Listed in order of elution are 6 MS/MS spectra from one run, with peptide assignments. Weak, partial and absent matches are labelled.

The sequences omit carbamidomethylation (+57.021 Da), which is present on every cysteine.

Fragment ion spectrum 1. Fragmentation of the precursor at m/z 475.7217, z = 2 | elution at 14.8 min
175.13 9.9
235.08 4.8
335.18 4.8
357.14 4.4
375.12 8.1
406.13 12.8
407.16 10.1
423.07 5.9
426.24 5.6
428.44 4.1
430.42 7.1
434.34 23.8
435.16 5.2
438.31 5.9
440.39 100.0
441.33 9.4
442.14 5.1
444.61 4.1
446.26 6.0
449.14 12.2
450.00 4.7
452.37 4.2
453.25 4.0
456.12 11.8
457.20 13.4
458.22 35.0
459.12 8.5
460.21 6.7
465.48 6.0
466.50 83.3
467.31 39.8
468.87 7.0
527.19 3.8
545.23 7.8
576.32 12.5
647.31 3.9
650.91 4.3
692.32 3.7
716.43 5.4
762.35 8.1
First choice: STDAVAACR
ID confidence: strong
Annotation:
precursor-H2O(2+)	466.50
b5-NH3	457.20
y3	406.13
y5	576.32
b5-H2O	456.12
y1	175.13
b4	375.12
y7	762.35
b6	545.23
a5	446.26
y2	335.18
b4-H2O	357.14
y6	647.31
b6-H2O	527.19

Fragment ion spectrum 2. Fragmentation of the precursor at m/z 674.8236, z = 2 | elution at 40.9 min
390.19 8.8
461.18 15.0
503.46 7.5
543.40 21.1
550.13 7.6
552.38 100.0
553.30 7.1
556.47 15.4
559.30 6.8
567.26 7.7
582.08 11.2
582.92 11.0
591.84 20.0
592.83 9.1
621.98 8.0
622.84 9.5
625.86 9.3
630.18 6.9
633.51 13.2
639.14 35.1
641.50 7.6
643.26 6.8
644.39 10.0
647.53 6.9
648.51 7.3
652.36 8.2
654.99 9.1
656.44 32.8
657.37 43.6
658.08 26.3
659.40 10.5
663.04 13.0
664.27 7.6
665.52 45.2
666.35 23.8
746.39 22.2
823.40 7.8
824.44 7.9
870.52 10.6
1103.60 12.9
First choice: unknown

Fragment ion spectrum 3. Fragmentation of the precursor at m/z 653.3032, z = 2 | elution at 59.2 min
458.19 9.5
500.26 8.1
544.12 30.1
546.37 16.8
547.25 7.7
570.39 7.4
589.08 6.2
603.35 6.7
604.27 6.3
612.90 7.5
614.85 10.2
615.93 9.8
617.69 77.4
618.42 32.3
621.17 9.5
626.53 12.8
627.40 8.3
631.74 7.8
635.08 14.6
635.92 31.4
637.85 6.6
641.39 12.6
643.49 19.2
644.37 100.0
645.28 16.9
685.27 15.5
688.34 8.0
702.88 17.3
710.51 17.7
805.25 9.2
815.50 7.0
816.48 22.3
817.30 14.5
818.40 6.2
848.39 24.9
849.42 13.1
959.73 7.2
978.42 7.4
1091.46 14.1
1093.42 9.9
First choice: VDNEYDYLFK
ID confidence: strong
Annotation:
precursor-H2O(2+)	644.37
y6	848.39
y8(2+)	546.37
y5	685.27
y8	1091.46
y6 iso1	849.42
b5	621.17
b4	458.19
y4	570.39
b5-H2O	603.35

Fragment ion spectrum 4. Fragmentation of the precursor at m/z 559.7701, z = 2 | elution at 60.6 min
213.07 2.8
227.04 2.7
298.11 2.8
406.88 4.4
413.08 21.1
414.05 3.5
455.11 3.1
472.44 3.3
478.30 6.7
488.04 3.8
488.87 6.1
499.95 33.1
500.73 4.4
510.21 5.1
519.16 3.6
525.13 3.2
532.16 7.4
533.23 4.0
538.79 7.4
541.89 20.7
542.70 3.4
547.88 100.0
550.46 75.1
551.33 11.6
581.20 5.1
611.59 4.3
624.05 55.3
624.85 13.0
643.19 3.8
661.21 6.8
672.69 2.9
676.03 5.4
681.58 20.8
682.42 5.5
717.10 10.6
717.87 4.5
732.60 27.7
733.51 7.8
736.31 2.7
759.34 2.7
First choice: no confident match

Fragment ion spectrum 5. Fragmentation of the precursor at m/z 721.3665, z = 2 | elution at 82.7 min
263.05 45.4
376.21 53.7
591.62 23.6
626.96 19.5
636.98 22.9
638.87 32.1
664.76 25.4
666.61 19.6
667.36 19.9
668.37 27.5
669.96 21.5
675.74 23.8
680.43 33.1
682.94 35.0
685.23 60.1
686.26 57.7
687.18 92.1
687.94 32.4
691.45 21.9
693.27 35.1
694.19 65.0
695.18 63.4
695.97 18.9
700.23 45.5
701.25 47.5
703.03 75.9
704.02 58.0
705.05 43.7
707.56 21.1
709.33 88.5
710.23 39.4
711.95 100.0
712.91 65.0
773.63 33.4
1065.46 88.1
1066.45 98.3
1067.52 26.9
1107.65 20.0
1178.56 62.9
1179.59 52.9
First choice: not identified

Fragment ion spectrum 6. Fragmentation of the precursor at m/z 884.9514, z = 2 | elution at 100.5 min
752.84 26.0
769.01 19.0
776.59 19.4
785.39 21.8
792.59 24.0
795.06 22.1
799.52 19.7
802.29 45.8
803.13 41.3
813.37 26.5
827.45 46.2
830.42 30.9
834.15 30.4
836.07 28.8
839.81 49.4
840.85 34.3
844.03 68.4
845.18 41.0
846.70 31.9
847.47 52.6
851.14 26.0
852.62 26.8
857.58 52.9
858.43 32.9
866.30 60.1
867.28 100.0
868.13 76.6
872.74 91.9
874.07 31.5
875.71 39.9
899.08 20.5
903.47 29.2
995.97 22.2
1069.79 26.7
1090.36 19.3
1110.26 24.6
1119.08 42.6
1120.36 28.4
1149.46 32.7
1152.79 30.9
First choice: no peptide assigned

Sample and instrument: The protease used was trypsin. Precursor fragmentation: CID. Fragment masses are of low resolution, good to about 0.5 m/z.